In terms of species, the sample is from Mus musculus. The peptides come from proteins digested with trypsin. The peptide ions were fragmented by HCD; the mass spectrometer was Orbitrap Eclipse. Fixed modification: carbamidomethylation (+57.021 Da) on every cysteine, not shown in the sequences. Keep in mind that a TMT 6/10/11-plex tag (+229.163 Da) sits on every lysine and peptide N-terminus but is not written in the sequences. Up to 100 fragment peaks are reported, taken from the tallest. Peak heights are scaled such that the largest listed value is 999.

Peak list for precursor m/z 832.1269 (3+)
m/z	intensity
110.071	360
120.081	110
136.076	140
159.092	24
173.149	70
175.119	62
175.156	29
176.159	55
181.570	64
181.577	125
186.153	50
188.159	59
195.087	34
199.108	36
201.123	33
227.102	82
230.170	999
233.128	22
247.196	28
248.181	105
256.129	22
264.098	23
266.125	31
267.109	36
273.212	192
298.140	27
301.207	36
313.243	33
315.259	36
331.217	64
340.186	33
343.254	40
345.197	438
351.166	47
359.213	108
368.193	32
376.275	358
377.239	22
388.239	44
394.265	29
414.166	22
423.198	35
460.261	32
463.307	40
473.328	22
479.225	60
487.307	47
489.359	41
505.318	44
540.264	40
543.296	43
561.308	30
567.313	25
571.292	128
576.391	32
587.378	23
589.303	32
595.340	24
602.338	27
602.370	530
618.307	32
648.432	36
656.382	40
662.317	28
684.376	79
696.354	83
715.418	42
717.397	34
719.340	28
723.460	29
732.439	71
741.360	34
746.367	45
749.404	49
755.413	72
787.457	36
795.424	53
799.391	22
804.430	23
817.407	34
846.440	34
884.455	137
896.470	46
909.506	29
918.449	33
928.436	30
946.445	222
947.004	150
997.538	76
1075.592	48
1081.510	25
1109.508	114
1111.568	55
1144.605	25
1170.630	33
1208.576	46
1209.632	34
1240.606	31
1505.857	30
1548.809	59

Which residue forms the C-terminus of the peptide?
The residue is lysine (K).

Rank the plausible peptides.
DPEIAELFFKEDPEK
Chance of being right: 99%

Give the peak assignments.
120.081  imm F
230.170  cleaved tag
340.186  int(PEI)
345.197  b1
376.275  y1
487.307  y2-H2O
505.318  y2
540.264  int(PEIAE)
543.296  a3
571.292  b3
602.338  int(KED)
602.370  y3
656.382  a4
684.376  b4
717.397  y4
749.404  int(FKED)
755.413  b5
846.440  y5
884.455  b6
947.004  b12++
997.538  b7
1075.592  y14++
1144.605  b8

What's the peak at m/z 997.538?
The peak at m/z 997.538 is the ion b7, which here means the first 7 residues (DPEIAEL), charge 1+.

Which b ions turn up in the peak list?
b1, b3, b4, b5, b6, b7, b8 and b12.